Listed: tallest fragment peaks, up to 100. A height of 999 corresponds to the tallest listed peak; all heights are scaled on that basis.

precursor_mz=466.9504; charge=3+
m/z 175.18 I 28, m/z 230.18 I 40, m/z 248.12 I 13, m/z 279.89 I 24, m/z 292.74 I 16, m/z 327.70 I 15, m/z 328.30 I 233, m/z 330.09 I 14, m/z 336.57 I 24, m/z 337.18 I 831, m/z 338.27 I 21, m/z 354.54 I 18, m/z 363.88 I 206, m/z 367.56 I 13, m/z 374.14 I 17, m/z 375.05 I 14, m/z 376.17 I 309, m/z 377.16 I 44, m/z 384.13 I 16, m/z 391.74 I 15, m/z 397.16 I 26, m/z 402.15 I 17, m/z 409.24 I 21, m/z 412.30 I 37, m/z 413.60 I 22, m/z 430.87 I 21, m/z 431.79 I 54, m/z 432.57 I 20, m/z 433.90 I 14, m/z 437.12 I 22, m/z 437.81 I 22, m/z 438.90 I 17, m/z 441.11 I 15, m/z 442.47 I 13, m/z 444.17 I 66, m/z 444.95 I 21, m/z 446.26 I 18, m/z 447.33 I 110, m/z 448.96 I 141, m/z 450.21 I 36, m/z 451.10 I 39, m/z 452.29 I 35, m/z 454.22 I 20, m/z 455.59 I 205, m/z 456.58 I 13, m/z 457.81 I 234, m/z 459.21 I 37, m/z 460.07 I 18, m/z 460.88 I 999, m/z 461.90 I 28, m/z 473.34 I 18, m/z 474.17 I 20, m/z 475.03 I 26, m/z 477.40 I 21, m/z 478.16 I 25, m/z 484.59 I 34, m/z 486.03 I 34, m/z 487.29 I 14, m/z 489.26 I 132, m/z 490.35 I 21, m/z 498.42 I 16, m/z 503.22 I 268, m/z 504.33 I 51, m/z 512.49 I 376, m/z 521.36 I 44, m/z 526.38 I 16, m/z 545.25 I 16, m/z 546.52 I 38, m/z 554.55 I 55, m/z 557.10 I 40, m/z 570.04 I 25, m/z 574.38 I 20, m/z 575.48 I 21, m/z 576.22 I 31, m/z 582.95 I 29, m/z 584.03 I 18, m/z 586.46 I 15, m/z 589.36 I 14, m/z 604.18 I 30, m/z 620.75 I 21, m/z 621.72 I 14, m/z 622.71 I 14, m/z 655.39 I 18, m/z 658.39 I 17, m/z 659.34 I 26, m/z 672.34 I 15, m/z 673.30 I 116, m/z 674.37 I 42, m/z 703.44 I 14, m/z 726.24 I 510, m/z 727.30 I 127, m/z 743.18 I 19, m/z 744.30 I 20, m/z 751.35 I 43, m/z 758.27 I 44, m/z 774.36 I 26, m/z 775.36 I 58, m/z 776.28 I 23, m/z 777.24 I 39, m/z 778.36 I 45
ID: (+229.16)-GSSPPAPSLK(+229.16), firm, 99%
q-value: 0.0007
Protein's organism: Mus musculus
Fragment matches: 460.88 precursor-H2O(3+), 337.18 y4(2+), 726.24 b6, 512.49 b9(2+), 376.17 y1, 503.22 b9-H2O(2+), 328.30 b5(2+), 363.88 b6(2+) or y5-H2O(2+), 455.59 b8(2+), 489.26 y2, 727.30 b6+i, 673.30 y4, 377.16 y1+i, 674.37 y4+i, 576.22 y3, 490.35 y2+i, 744.30 y5

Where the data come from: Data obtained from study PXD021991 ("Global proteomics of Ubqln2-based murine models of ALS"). Species listed for the study: Homo sapiens and Mus musculus. Sample conditions: material: hippocampus; tmt channels: Ubqln2 knockout and wild type littermates mixed; method: TMT10-plex SPS-MS3, Orbitrap Fusion; fraction: 8. Digestion was done with trypsin. Fragmentation type: CID. Fragment tolerance: 0.5 m/z.